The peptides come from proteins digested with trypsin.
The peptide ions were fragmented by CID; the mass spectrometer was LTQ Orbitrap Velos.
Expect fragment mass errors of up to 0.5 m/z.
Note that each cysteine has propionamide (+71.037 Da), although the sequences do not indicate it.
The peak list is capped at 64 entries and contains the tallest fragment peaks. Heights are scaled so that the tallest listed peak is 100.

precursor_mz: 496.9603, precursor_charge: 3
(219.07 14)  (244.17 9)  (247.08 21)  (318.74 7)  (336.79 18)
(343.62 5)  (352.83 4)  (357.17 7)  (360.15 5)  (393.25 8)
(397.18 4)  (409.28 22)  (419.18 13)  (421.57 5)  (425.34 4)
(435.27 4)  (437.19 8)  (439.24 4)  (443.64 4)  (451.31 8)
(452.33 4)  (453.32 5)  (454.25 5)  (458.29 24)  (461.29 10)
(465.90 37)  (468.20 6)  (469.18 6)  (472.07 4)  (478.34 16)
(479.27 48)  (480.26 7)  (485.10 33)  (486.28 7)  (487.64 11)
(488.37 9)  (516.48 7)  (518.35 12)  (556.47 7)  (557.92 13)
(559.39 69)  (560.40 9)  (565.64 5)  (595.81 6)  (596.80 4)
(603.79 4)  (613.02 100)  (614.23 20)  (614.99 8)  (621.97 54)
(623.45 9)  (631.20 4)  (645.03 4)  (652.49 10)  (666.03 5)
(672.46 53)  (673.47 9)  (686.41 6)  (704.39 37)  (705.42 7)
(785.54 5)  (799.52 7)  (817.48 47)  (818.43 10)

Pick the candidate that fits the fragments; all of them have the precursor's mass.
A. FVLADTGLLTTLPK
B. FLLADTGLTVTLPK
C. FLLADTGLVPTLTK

Chosen: A (FVLADTGLLTTLPK). Totals of matched b and y ions: 16 for A, 6 for B and 4 for C.

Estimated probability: 0.99
Ion assignments:
244.17 → y2
458.29 → y4
559.39 → y5
672.46 → y6
336.79 → y6++
785.54 → y7
393.25 → y7++
621.97 → y12++
247.08 → b2
704.39 → b7
352.83 → b7++
817.48 → b8
409.28 → b8++
465.90 → b9++
623.45 → b12++
613.02 → y12-H2O++
686.41 → b7-H2O
557.92 → b11-H2O++
518.35 → a5
560.40 → y5 isotope
673.47 → y6 isotope
705.42 → b7 isotope
818.43 → b8 isotope